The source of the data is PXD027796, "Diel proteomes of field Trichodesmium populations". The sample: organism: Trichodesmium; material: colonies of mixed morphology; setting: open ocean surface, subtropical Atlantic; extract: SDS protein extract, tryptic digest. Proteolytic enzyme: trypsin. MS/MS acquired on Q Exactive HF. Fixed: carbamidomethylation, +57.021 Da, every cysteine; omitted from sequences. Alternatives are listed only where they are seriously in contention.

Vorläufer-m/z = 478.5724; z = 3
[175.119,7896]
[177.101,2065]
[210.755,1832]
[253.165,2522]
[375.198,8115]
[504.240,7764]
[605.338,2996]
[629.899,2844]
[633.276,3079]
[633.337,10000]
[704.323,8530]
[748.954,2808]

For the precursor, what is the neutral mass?
The m/z less the proton mass (1.00728), all multiplied by 3, is 1432.695 Da.

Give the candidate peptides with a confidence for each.
IREFSPAEEAER [high, 99%]

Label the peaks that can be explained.
* 633.337 = b5
* 704.323 = y6
* 375.198 = y3
* 175.119 = y1
* 504.240 = y4
* 633.276 = y5
* 605.338 = a5
* 253.165 = b2-NH3

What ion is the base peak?
m/z 633.337 is b5: the first 5 residues (IREFS), charge 1+.

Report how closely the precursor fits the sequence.
Calculated m/z 478.5722 implies an error of +0.5 ppm.

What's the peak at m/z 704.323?
m/z 704.323 is due to y6, that is, the last 6 residues (AEEAER), charge 1+.

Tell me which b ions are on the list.
b5.